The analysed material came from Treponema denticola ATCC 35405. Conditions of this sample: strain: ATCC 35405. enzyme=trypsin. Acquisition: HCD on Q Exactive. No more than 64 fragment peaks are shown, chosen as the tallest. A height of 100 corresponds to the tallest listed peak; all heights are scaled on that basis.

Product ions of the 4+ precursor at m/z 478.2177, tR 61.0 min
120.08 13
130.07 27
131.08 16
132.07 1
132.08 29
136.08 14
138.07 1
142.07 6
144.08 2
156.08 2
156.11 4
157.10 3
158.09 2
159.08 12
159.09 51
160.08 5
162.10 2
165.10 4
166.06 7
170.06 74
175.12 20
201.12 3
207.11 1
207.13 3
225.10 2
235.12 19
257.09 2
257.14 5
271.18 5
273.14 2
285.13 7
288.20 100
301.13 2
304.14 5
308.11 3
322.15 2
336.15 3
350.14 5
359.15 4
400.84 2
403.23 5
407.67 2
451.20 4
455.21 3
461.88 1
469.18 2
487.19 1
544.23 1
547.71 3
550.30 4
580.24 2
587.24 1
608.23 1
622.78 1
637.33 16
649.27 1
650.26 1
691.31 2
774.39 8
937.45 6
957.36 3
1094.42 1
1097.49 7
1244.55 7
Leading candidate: WSASPHFC[Carbamidomethyl]YHSFDIR
Confidence: almost certain
PTMs: carbamidomethylation on C8
Theoretical neutral mass: 1908.8366 Da
Error: +2.7 ppm
Matched intensity: 62%
Bond coverage: 10 of 14
Protein: Glycerate dehydrogenase (hprA, Q73M93)
Measured neutral mass: 1908.842 Da
Ions assigned:
* 120.08 = imm. F
* 131.08 = int. SA-28
* 136.08 = imm. Y
* 158.09 = y1-17
* 159.08 = int. SA
* 159.09 = imm. W
* 175.12 = y1
* 207.13 = int. PH-28
* 225.10 = int. HS
* 235.12 = int. PH
* 257.14 = int. HF-28
* 271.18 = y2-17
* 273.14 = int. YH-28
* 285.13 = int. HF
* 288.20 = y2
* 301.13 = int. YH
* 304.14 = int. SPH-18
* 308.11 = int. FC[Carbamidomethyl]
* 322.15 = int. SPH
* 350.14 = int. SFD
* 403.23 = y3
* 487.19 = int. HSFD
* 550.30 = y4
* 608.23 = int. HFC[Carbamidomethyl]Y
* 622.78 = y9^2
* 637.33 = y5
* 691.31 = y10^2
* 774.39 = y6
* 937.45 = y7
* 1097.49 = y8
* 1244.55 = y9